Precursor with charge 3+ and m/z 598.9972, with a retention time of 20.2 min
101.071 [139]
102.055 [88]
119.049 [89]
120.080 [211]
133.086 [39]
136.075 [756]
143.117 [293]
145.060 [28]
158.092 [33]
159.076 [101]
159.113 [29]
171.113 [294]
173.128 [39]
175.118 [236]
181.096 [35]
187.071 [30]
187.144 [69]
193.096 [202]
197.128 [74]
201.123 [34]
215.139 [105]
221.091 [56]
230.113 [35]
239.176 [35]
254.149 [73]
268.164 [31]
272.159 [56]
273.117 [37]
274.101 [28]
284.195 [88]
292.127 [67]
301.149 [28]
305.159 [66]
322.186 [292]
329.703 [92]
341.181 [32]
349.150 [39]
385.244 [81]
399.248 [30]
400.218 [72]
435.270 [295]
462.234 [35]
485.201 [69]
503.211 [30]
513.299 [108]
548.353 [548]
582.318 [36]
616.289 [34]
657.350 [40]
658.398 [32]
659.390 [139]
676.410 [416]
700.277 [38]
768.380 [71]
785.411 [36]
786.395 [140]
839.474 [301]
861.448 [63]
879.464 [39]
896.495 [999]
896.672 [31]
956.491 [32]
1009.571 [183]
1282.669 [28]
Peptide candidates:
#1 VAITGASGQ[Deamidated]IGYQLLFR 0.98
Modified residues: deamidation on Q9 | Chemical formula: C82H131N21O24 | Matched intensity: 87% | Backbone bonds with an ion: 13 of 16 | Observed mass: 1793.970 Da
Peak identities: 175.12 -> y1, 322.19 -> y2, 435.27 -> y3, 548.35 -> y4, 676.41 -> y5, 839.47 -> y6, 896.50 -> y7, 1009.57 -> y8, 1282.67 -> y11, 171.11 -> b2, 284.20 -> b3, 385.24 -> b4, 513.30 -> b6, 657.35 -> b8, 786.40 -> b9, 956.49 -> b11, 158.09 -> y1-NH3, 305.16 -> y2-NH3, 659.39 -> y5-NH3, 879.46 -> y7-NH3, 582.32 -> b7-H2O, 768.38 -> b9-H2O, 143.12 -> a2, 145.06 -> internal SG, 159.08 -> internal TG, 187.07 -> internal GQ[Deamidated], 187.14 -> internal IT-CO, 193.10 -> internal GY-CO, 197.13 -> internal IT-H2O, 215.14 -> internal IT, 221.09 -> internal GY, 230.11 -> internal TGA, 254.15 -> internal ITG-H2O, 272.16 -> internal ITG, 273.12 -> internal GASG, 274.10 -> internal SGQ[Deamidated], 292.13 -> internal YQ, 349.15 -> internal GYQ, 462.23 -> internal IGYQ, 101.07 -> Q immonium, 120.08 -> F immonium, 136.08 -> Y immonium

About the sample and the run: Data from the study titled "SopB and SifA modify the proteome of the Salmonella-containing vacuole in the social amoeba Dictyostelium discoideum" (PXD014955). The study covers Dictyostelium discoideum and Salmonella enterica subsp. enterica serovar Typhimurium str. 14028S. Conditions of this sample: fraction: gel slice 7. Cleavage enzyme: trypsin. Instrument: Q Exactive; fragmentation: HCD.